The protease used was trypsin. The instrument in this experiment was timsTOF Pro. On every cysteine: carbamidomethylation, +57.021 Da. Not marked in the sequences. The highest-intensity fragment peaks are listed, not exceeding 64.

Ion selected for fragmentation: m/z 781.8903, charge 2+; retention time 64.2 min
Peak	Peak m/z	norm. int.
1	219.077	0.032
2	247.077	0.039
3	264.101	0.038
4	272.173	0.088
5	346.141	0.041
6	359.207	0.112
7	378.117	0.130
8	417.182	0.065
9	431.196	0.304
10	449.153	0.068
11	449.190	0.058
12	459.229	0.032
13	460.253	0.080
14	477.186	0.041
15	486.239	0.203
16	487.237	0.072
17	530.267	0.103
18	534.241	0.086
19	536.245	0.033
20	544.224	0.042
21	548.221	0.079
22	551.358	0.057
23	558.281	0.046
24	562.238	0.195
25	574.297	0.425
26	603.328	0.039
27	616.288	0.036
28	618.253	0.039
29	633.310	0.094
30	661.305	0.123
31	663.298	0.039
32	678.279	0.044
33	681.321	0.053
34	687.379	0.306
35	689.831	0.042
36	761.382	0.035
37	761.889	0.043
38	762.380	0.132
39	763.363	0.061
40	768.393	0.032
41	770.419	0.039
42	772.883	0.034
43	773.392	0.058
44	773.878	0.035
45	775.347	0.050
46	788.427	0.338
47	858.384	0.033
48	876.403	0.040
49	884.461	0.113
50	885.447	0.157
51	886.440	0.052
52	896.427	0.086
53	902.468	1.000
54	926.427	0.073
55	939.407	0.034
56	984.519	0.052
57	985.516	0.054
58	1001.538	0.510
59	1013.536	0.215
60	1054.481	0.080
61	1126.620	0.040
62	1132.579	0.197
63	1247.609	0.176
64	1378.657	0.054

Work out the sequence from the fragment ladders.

For the precursor at m/z 781.8903 in charge state 2+, the neutral mass is 1561.766 Da.

y ladder, read from the C-terminal end, beginning with water plus a proton (19.018):
y2 272.173: +253.155 = a gap consistent with P + R
y3 359.207: +87.034 = S
y4 460.253: +101.046 = T
y5 574.297: +114.044 = N
y6 687.379: +113.082 = L/I
y7 788.427: +101.048 = T
y8 902.468: +114.041 = N
y9 1001.538: +99.070 = V
y10 1132.579: +131.041 = M
y11 1247.609: +115.030 = D
y12 1378.657: +131.048 = M
From: last y ion; to: whole peptide (MH+); difference: 184.12 = a gap consistent with A + L/I

b ions read from the N-terminal end; the starting point is a proton (1.007):
b(n) 431.196: +430.189 = an unassigned stretch
b(n) 562.238: +131.042 = M
b(n) 661.305: +99.067 = V
b(n) 775.347: +114.042 = N
b(n) 876.403: +101.056 = T

From these steps alone: {184.12}MDMVNTLNTS{253.155}. L is written for L/I.

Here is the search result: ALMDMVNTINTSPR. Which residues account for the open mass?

Gap 184.12 -> AL (184.121)
Gap 253.155 -> PR (253.154)
Whole peptide: calculated 1561.759 Da, measured 1561.766.

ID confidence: 99%
Ions assigned: internal-MD (247.077) | y2 (272.173) | internal-DMV (346.141) | y3 (359.207) | internal-MDM (378.117) | b4 (431.196) | y4 (460.253) | internal-MDMV (477.186) | a5 (534.241) | b5-H2O (544.224) | y10-NH3^2 (558.281) | b5 (562.238) | y5 (574.297) | a6 (633.310) | b6 (661.305) | y12-NH3^2 (681.321) | y6 (687.379) | y12^2 (689.831) | y7-H2O (770.419) | precursor-H2O^2 (772.883) | b7 (775.347) | y7 (788.427) | b8-H2O (858.384) | b8 (876.403) | y8-H2O (884.461) | y8-NH3 (885.447) | y8 (902.468) | y9-NH3 (984.519) | y9-NH3+i (985.516) | y9 (1001.538) | y10 (1132.579) | y11 (1247.609) | y12 (1378.657)